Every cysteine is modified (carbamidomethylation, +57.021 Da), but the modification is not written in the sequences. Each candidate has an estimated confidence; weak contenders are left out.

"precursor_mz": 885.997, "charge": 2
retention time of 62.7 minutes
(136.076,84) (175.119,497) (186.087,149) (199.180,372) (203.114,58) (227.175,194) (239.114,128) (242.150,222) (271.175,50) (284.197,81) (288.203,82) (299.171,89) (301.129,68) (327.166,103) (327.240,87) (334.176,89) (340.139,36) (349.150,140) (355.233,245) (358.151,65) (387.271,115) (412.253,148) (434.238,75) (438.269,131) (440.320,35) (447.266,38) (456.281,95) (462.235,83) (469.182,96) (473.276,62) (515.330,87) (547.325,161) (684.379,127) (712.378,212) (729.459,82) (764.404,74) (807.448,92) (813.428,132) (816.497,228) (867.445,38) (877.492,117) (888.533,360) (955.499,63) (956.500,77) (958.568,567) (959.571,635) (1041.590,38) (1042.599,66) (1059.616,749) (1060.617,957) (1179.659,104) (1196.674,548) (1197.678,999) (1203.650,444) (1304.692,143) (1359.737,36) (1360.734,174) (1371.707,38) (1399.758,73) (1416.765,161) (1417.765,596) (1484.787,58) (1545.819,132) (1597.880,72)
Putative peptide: LLQGYHTAASTLNLIR, almost certain, 99%
Formula: C79H131N23O23
Monoisotopic mass: 1769.9788 Da
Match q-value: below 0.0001
Measured neutral mass: 1769.979 Da
Fragment annotation:
1060.617 y10+i
1059.616 y10
959.571 y9+i
958.568 y9
1196.674 y11
175.119 y1
199.180 a2
355.233 b3
816.497 y7
242.150 internal LQ
712.378 b6
227.175 b2
1416.765 y13
186.087 internal QG
412.253 b4
349.150 internal QGY
813.428 b7
239.114 internal HT
684.379 a6
299.171 internal LQG
515.330 y4
327.240 a3
136.076 immonium Y
462.235 internal LQGY
729.459 y6
288.203 y2
764.404 y14-NH3^2
301.129 internal YH
358.151 internal GYH
955.499 b9
271.175 y2-NH3
1359.737 y12

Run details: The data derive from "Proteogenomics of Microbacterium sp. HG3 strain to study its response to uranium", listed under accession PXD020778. Source organism: Microbacterium sp. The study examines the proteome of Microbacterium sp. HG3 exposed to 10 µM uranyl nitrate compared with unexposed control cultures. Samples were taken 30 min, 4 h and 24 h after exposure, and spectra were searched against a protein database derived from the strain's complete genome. Recorded for this sample: strain: HG3. enzyme=trypsin. Spectra were acquired on Q Exactive HF.